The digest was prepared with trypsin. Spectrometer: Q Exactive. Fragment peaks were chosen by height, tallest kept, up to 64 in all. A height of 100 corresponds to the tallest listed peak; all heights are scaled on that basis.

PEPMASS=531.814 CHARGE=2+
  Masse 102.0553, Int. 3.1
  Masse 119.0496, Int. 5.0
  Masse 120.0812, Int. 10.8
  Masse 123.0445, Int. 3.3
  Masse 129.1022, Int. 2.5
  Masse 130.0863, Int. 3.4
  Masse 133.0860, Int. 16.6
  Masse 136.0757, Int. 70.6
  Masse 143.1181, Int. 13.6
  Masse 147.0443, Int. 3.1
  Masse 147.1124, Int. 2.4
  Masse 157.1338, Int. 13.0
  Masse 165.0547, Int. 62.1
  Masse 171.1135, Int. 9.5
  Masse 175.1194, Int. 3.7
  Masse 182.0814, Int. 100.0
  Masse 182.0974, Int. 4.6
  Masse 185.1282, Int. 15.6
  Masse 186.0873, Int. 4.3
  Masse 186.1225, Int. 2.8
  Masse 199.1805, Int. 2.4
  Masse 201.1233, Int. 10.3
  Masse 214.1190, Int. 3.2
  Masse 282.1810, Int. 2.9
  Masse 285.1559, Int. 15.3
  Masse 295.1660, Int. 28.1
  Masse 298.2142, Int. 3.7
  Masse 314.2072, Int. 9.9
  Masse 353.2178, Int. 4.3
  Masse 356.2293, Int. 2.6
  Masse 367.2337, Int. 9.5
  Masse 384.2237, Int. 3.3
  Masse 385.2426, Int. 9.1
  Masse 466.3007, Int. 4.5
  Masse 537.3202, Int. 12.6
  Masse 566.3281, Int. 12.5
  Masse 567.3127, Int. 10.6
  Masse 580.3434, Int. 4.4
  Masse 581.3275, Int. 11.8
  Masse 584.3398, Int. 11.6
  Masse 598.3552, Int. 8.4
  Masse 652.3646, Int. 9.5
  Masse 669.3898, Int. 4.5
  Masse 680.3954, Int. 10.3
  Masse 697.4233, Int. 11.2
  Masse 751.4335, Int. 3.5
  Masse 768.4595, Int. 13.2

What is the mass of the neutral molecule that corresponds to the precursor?
M = (m/z − 1.00728) × 2 = 1061.613 Da.

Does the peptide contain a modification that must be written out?
No, nothing to report.

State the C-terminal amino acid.
Tyrosine (Y).

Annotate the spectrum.
y1 at 182.08; immonium Y at 136.08; y2 at 295.17; int. LA at 185.13; b3 at 285.16; a2 at 143.12; b8 at 768.46; int. LA-CO at 157.13; b6-H2O at 566.33; b6 at 584.34; b7 at 697.42; b6-NH3 at 567.31; b7-NH3 at 680.40; int. SL at 201.12; int. SLL at 314.21; b2 at 171.11; int. SLLA at 385.24; int. AN at 186.09; int. LLA at 298.21; b8-NH3 at 751.43; b4 at 384.22; int. NV at 214.12; int. NV-CO at 186.12; a4 at 356.23

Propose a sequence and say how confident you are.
{"VANVSLLALY": 0.99}

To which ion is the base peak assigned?
That peak, m/z 182.0814, is y1: the last residue (Y), charge 1+.